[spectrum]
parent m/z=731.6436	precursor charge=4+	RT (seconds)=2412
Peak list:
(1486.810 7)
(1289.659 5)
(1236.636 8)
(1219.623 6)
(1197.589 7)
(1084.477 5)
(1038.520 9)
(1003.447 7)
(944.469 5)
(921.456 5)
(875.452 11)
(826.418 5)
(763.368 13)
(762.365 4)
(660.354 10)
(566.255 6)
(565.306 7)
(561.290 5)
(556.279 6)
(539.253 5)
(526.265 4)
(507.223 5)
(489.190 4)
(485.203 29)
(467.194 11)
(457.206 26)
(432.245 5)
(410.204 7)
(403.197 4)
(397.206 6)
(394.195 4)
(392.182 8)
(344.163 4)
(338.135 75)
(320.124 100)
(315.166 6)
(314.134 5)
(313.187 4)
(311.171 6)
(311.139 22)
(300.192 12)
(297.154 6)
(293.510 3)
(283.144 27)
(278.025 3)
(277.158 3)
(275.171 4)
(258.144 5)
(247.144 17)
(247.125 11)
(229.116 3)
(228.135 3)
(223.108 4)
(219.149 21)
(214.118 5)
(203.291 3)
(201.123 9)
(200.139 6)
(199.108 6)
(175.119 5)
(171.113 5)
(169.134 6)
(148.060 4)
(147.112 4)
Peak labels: 147.112 y1 | 432.245 y4 | 561.290 y5 | 660.354 y6 | 1289.659 y12 | 171.113 b2 | 228.135 b3 | 315.166 b4 | 565.306 b6 | 1197.589 b13 | 258.144 y2-H2O | 297.154 b4-H2O | 200.139 a3
Top candidate: LGGSIHGFVAGSNIKPVAEETAKVEGVEK (confidence 90%)
PTMs: none; Error: +0.1 ppm; Intensity explained: 11%; Backbone bonds with an ion: 10 of 28; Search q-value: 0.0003; From protein: Probable electron transfer flavoprotein subunit alpha (MMYC01_200105, A0A150ASU2); Protein positions: 63-91; Protein's organism: Madurella mycetomatis; Precursor neutral mass: 2922.545 Da; Order not shown by the fragments: L1-G2, I5-H6, G7-N13, I14-V17, A18-K23, G26-E28

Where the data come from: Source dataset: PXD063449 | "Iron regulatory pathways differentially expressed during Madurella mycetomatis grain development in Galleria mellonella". Sampled organism(s): Madurella mycetomatis. Recorded for this sample: strain: MM55; material: mycelia; treatment: iron limitation; time: 7 days; medium: iron-deplete yeast nitrogen base with glucose and glutamine, pH 6.5; extract: SDS lysate, FASP tryptic digest. Peptides were generated by digestion with trypsin. Precursors were fragmented using HCD; instrument: Q Exactive.